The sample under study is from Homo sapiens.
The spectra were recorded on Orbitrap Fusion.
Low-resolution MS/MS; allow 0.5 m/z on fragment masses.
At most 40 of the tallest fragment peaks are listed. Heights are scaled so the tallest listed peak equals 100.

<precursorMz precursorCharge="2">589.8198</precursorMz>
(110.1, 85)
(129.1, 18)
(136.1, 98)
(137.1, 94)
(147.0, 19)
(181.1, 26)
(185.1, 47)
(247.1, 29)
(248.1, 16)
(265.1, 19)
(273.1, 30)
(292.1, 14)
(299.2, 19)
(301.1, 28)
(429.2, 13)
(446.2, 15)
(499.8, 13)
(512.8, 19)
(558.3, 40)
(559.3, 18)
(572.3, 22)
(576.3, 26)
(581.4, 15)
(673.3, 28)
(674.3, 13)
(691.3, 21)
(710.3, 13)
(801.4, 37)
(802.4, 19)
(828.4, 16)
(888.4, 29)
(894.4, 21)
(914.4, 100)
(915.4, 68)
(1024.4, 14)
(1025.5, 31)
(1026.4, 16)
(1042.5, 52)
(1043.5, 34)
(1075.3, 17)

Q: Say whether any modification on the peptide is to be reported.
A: Yes. To be listed: a heavy SILAC label on K1 and a heavy SILAC label on R9.

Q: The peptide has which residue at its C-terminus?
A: That is arginine (R).

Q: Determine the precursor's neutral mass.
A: Taking the proton mass 1.00728 off the m/z and then multiplying by 2 gives 1177.625 Da.

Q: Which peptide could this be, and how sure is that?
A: K[+8.0142]QLQDEMLR[+10.0083]
Certainty: 0.99
Next best: -

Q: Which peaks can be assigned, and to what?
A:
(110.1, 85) ?
(129.1, 18) ?
(136.1, 98) ?
(137.1, 94) ?
(147.0, 19) ?
(181.1, 26) ?
(185.1, 47) y1
(247.1, 29) b2-H2O
(248.1, 16) ?
(265.1, 19) b2
(273.1, 30) ?
(292.1, 14) ?
(299.2, 19) ?
(301.1, 28) ?
(429.2, 13) y3
(446.2, 15) ?
(499.8, 13) ?
(512.8, 19) y8-H2O 2+
(558.3, 40) y4
(559.3, 18) y4 13C
(572.3, 22) ?
(576.3, 26) ?
(581.4, 15) ?
(673.3, 28) y5
(674.3, 13) y5 13C
(691.3, 21) ?
(710.3, 13) ?
(801.4, 37) y6
(802.4, 19) y6 13C
(828.4, 16) ?
(888.4, 29) ?
(894.4, 21) ?
(914.4, 100) y7
(915.4, 68) y7 13C
(1024.4, 14) y8-H2O
(1025.5, 31) y8-NH3
(1026.4, 16) y8-NH3 13C
(1042.5, 52) y8
(1043.5, 34) y8 13C
(1075.3, 17) ?

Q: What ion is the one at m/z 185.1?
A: Identity of m/z 185.1: y1 - the last residue (R), charge 1+.

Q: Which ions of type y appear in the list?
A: y1, y3, y4, y5, y6, y7 and y8.

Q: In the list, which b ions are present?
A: b2.